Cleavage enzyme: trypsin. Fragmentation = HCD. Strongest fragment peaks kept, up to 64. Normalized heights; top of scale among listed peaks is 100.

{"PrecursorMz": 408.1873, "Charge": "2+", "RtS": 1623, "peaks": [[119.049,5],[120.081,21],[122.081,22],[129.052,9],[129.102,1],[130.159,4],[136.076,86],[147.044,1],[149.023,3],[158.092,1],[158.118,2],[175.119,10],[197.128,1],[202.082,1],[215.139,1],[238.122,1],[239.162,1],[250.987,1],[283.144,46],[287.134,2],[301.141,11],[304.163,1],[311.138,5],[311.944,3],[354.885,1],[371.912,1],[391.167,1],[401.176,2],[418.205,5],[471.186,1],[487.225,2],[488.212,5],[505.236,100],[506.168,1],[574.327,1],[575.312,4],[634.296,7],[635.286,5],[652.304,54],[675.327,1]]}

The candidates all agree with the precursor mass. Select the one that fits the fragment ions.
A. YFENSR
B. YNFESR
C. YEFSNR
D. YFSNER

Choice D (YFSNER). The number of matched b and y ions is 4 for A, 2 for B, 2 for C and 6 for D.

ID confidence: 99%
Peak labels: y1 (175.119), y2 (304.163), y3 (418.205), y4 (505.236), y5 (652.304), b2 (311.138), y1-NH3 (158.092), y2-NH3 (287.134), y3-NH3 (401.176), y4-H2O (487.225), y4-NH3 (488.212), y5-H2O (634.296), a2 (283.144), internal-SN (202.082), F immonium (120.081), Y immonium (136.076)